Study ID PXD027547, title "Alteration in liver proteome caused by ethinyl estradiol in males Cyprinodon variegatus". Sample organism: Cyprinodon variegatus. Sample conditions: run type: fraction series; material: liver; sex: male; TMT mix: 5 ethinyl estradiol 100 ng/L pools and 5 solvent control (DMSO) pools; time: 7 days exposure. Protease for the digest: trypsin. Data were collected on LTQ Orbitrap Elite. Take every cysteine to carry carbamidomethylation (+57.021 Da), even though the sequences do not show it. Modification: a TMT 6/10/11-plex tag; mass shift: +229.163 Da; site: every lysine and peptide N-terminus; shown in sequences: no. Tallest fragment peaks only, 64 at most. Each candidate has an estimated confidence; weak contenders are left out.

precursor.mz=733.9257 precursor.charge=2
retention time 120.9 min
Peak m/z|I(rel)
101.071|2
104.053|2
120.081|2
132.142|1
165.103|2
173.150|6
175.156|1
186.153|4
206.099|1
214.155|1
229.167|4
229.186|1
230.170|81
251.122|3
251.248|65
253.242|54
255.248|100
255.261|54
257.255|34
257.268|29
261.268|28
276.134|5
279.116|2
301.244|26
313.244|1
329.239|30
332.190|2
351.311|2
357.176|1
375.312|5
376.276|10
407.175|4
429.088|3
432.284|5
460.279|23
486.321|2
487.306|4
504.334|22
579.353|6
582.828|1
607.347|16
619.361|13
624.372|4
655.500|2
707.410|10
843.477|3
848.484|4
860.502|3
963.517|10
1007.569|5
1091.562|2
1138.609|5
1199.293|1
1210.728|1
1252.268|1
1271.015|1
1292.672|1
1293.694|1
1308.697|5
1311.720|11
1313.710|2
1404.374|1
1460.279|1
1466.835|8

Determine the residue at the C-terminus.
K (lysine).

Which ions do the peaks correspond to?
y1	376.276
y2	504.334
y3	619.361
y5	860.502
y6	1007.569
y7	1138.609
b1	329.239
b2	460.279
b3	607.347
b5	848.484
b6	963.517
y2-H2O	486.321
y2-NH3	487.306
y5-NH3	843.477
a1	301.244
a2	432.284
a3	579.353
precursor	1466.835
QID internal	357.176
MFQ internal	407.175
imm(Q)	101.071
imm(M)	104.053
imm(F)	120.081
intact tag	230.170

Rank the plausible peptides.
VMFQIDQK - very strong, 99%